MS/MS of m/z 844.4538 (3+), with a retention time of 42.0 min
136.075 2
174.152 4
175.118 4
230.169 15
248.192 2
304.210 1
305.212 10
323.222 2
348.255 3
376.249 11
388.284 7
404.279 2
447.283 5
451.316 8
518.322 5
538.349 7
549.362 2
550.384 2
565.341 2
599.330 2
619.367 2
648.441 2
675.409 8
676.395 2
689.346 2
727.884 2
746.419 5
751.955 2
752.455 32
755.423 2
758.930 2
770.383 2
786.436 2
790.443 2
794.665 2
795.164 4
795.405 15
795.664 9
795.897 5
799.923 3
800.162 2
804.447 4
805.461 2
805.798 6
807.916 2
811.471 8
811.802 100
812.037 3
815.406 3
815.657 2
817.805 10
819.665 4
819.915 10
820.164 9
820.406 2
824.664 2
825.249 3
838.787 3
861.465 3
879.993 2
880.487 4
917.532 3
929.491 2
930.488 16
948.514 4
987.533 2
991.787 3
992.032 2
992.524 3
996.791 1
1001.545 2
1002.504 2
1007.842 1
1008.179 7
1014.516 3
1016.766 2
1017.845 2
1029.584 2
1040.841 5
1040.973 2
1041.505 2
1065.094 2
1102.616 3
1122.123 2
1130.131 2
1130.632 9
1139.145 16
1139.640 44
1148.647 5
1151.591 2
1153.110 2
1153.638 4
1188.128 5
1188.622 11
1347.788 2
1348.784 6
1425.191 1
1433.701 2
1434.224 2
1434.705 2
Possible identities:
- (+304.21)-AAATGNAS(+79.97)PGK(+304.21)LEHSK(+304.21): confident
Modifications: a TMTpro tag on the N-terminus, phosphorylation on S8, a TMTpro tag on K11 and a TMTpro tag on K16 | Molecular formula: C88[13C]21H183N24[15N]6O35P | Calculated mass: 2530.3726 Da | Precursor error: -13.1 ppm | Share of listed intensity explained: 42% | Cleavages seen: 12 of 15 | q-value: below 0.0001 | Organism: Homo sapiens | Neutral mass: 2530.340 Da
Interpreted peaks: whole tag (305.212), a1 (348.255), b1 (376.249), b2 (447.283), y1 (451.316), b3 (518.322), y2 (538.349), b4 (619.367), y3 (675.409), b5 (676.395), y8²⁺ (752.455), b11-H3PO4²⁺ (758.930), y4-H2O (786.436), y4 (804.447), b11²⁺ (807.916), precursor-H3PO4³⁺ (811.802), precursor-NH3³⁺ (838.787), b7 (861.465), b13-H3PO4²⁺ (879.993), y5 (917.532), b8-H3PO4 (930.488), b14-H3PO4²⁺ (948.514), b15-H3PO4²⁺ (992.032), y15-H3PO4²⁺ (1029.584)

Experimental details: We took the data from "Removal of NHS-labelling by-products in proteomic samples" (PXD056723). The study's record names Homo sapiens and Bos taurus. Peptides were produced with trypsin as the protease. Spectra were recorded on Orbitrap Ascend using HCD fragmentation.